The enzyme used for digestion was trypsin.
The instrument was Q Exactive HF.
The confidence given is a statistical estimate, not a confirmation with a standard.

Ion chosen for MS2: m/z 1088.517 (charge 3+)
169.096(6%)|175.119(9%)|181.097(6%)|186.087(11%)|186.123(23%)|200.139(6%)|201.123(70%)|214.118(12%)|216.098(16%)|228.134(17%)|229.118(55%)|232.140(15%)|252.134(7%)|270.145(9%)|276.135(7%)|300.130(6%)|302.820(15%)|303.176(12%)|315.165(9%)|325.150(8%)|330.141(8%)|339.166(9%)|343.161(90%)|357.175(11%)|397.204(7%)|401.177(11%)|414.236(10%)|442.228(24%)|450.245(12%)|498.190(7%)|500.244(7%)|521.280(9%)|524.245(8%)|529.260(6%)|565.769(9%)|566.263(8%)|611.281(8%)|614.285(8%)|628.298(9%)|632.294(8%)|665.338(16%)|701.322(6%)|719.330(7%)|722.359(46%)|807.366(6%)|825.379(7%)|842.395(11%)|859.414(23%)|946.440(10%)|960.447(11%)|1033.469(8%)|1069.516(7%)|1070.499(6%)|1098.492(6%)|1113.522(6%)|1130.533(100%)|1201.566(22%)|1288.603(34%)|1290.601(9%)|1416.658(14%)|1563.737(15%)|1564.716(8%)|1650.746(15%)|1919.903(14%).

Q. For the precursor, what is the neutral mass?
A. That works out to 3262.529 Da: (m/z − 1.00728) × 3.

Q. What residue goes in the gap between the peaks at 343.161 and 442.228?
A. The residue mass of valine (V) is 99.068, which matches the gap of 99.067.

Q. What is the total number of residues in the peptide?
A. 33 residues.

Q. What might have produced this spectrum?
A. DLNVSQNANLSTSPTASFQSAPSSHGGSAFAGR
Probability: 99%

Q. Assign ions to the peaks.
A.
  1130.533 y12
  343.161 b3
  201.123 a2
  229.118 b2
  722.359 y8
  1288.603 y14
  442.228 b4
  186.123 int. NV-CO
  859.414 y9
  1201.566 y13
  228.134 int. LN
  665.338 y7
  216.098 int. SQ
  1650.746 y17
  232.140 y2
  1563.737 y16
  1416.658 y15
  1919.903 y20
  214.118 int. NV
  450.245 y4
  303.176 y3
  401.177 int. SQNA
  186.087 int. NA
  357.175 int. SPTA
  842.395 b8
  960.447 y20^2+
  946.440 y10
  414.236 a4
  270.145 int. PTA
  175.119 y1
  521.280 y5
  565.769 y12^2+
  315.165 a3
  1033.469 y11
  325.150 b3-H2O
  330.141 int. SQN
  276.135 int. FQ
  1069.516 b10
  252.134 int. PTA-H2O
  825.379 b8-NH3
  200.139 int. LN-CO
  1113.522 y12-NH3
  169.096 int. AP
  300.130 int. NAN
  529.260 b5

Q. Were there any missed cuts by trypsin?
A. None were missed.

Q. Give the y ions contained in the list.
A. y1, y2, y3, y4, y5, y7, y8, y9, y10, y11, y12, y13, y14, y15, y16, y17 and y20.

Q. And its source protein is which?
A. 2-oxoglutarate reductase (Aud_006366, A0A8E0V0Z0, Aspergillus udagawae), residues 13 to 45; it is shared, with other genes numbering 4.